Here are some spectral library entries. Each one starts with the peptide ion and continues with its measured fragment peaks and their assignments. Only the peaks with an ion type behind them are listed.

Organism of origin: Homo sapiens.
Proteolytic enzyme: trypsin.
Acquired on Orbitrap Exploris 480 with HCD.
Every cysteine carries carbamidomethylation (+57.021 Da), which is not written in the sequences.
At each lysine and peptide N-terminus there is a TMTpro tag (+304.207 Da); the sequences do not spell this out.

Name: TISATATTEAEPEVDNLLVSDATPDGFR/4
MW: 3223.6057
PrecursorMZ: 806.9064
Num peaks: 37
120.081 25 immonium F
175.119 66 y1
185.092 16 int PD-CO
199.107 24 int TP
201.087 15 int EA
213.086 10 int PD
227.102 60 int EP
230.077 19 int DN
231.097 12 int TE
305.214 28 intact tag
326.170 24 int PEV
343.161 15 int DNL
379.208 71 y3
441.197 10 int PEVD
456.244 11 int DNLL
519.345 27 b2
555.239 20 int PEVDN
574.261 12 y5-NH3
591.287 43 y5
606.377 19 b3
668.325 24 int PEVDNL
677.413 60 b4
692.336 22 y6
760.451 35 b5-H2O
763.372 50 y7
778.462 40 b5
831.487 15 b6-H2O
849.498 49 b6
878.399 23 y8
947.423 10 y9-H2O
950.549 25 b7
965.430 100 y9
1064.499 72 y10
1177.583 30 y11
1290.663 11 y12
1380.719 19 b11
1519.730 17 y14
Est. probability: 0.99

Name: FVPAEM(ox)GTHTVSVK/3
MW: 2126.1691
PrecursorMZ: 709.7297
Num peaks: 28
110.071 100 immonium H
120.081 15 immonium F
239.114 19 int TH
305.214 47 intact tag
424.288 18 a1
451.319 96 y1
452.282 52 b1
478.796 17 y6-H2O++
487.800 14 y6++
550.388 28 y2
551.351 80 b2
637.420 89 y3
645.826 10 b9++
687.344 9 b10-H2O++
687.844 10 b10-H2O++ M+1
688.398 24 precursor-CH4SO+++
703.728 13 precursor-H2O+++
719.441 42 b4
736.488 66 y4
820.487 11 a5
837.534 65 y5
848.482 33 b5
931.522 12 b6-CH4SO
956.586 10 y6-H2O
974.595 23 y6
1089.591 19 b8-CH4SO
1153.584 10 b8
1261.687 11 y9-H2O
Est. probability: 0.99

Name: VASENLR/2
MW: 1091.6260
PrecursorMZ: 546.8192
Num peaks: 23
112.087 8 immonium R-NH3
157.108 5 y1-H2O
158.092 18 y1-NH3
175.119 100 y1
271.176 14 y2-NH3
288.202 12 y2
305.214 26 intact tag
331.124 6 int SEN
376.287 10 a1
385.219 21 y3-NH3
402.162 5 int ASEN
402.245 32 y3
404.282 28 b1
475.319 19 b2
544.342 6 b3-H2O
562.350 19 b3
601.291 6 y5-NH3
618.319 6 y5
663.398 6 a4
672.328 5 y6-NH3
689.357 30 y6
691.393 40 b4
805.435 49 b5
Est. probability: 0.99

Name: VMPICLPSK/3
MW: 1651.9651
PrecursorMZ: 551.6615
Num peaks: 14
305.214 14 intact tag
318.205 20 y3++
376.287 6 a1
404.282 37 b1
451.319 21 y1
535.322 100 b2
538.351 42 y2
632.374 5 b3
635.403 76 y3
717.467 8 a4
745.459 55 b4
748.485 7 y4
877.491 7 a5
905.488 13 b5
Est. probability: 0.99

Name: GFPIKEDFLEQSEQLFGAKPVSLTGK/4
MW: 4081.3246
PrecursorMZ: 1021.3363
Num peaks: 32
120.081 45 immonium F
305.214 46 intact tag
362.235 10 b1
451.319 53 y1
508.340 24 y2
509.302 22 b2
561.368 14 int GAK
609.388 25 y3
698.409 44 b7++
708.436 11 int FGAK
719.474 14 y8++
722.470 15 y4
754.986 7 y9++
771.943 27 b8++
783.495 21 y10++
809.503 38 y5
828.485 24 b9++
857.032 17 y11++
893.005 42 b10++
913.573 12 y12++
957.034 24 b11++
1000.548 10 b12++
1005.626 100 y7
1016.832 10 precursor-H2O++++
1017.088 17 precursor-NH3++++
1026.574 40 b19+++
1056.065 8 b13-H2O++
1065.071 18 b13++
1129.100 30 b14++
1185.642 21 b15++
1259.177 8 b16++
1437.929 9 y8
Est. probability: 0.99